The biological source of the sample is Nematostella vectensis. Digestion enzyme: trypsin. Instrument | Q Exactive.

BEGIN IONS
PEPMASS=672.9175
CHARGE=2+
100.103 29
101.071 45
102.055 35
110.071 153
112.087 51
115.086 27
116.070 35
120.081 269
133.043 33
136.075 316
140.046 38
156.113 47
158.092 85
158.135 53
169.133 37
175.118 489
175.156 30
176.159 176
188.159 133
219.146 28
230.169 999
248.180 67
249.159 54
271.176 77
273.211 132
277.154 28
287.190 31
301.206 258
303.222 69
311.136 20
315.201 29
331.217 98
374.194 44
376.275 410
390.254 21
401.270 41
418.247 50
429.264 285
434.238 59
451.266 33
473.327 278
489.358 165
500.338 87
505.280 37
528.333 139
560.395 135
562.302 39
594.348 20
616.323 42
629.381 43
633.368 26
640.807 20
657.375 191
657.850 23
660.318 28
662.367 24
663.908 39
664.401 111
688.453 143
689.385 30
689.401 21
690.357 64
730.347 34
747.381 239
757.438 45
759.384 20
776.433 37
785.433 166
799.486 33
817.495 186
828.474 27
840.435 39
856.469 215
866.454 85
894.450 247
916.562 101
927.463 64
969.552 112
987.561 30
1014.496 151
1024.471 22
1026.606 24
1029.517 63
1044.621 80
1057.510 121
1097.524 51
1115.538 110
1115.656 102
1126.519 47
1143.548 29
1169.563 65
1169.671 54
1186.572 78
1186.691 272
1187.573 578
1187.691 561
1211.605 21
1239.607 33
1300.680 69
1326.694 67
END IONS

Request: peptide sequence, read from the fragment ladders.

Neutral precursor mass: 1343.820 Da, from m/z 672.9175 at charge 2+.

Start at 19.018 (water plus a proton) and follow the y series from the C-terminus:
y1 376.275: +357.257 = K(+229.16)
y2 489.358: +113.083 = L/I
y3 560.395: +71.037 = A
y4 688.453: +128.058 = Q
y5 817.495: +129.042 = E
y6 916.562: +99.067 = V
y7 1044.621: +128.059 = Q
The whole peptide (MH+) lies 300.21 above the last y ion, matching A with the terminal +229.16

b series (read from the N-terminus; start 1.007, a proton):
b1 301.206: +300.199 = A with the terminal +229.16
b2 429.264: +128.058 = Q
b3 528.333: +99.069 = V
b4 657.375: +129.042 = E
b5 785.433: +128.058 = Q
b6 856.469: +71.036 = A
b7 969.552: +113.083 = L/I
Going from the last b ion to the whole peptide (MH+ minus water): 357.27 = K(+229.16)

Assigned peptide [+229.1629]-AQVEQALK[+229.1629], theoretical mass 1343.818 Da. Note that the steps do not separate L from I.

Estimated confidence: 99%
Labelled peaks:
Q immonium 101.07
E immonium 102.06
cleaved tag 230.17
a1 273.21
b1 301.21
y1 376.28
a2 401.27
b2 429.26
y2 489.36
a3 500.34
b3 528.33
y3 560.40
a4 629.38
b4 657.38
precursor-H2O++ 663.91
precursor-NH3++ 664.40
y4 688.45
a5 757.44
b5 785.43
y5-H2O 799.49
y5 817.50
a6 828.47
b6 856.47
y6 916.56
b7 969.55
y7-H2O 1026.61
y7 1044.62